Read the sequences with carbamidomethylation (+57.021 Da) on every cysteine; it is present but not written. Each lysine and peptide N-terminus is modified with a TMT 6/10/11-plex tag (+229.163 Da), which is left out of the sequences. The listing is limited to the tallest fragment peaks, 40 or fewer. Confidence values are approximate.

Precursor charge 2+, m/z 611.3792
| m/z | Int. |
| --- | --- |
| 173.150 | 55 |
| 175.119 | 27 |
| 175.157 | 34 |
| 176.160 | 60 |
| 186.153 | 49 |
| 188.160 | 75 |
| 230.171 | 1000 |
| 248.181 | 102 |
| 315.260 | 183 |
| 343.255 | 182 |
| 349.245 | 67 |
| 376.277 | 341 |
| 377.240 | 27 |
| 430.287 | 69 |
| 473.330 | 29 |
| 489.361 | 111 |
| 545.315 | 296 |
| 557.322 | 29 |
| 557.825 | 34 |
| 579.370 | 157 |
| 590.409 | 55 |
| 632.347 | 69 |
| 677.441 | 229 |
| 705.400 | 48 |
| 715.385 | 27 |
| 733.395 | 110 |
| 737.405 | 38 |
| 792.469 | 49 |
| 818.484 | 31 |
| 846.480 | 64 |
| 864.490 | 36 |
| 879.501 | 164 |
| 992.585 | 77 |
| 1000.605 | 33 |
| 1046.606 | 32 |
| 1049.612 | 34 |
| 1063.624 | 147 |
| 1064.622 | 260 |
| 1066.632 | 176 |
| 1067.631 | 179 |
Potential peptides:
1) LSDSTLK: 99%
PTMs: only the fixed ones
Formula: C48[13C]8H98N10[15N]2O17
Precursor mass error: +4.6 ppm
Backbone bonds with an ion: 6 of 6
Source protein: U5 small nuclear ribonucleoprotein 200 kDa helicase (Snrnp200, Q6P4T2)
Neutral mass: 1220.744 Da
Order not fixed by the main ion series: none
Marked peaks: 230.171 is tag ion, 315.260 is a1, 343.255 is b1, 376.277 is y1, 430.287 is b2, 489.361 is y2, 545.315 is b3, 590.409 is y3, 632.347 is b4, 677.441 is y4, 705.400 is a5, 715.385 is b5-H2O, 733.395 is b5, 792.469 is y5, 818.484 is a6, 846.480 is b6, 879.501 is y6

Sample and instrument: Sample organism: Mus musculus. Proteins were subjected to digestion with trypsin. Instrument | Orbitrap Fusion Lumos.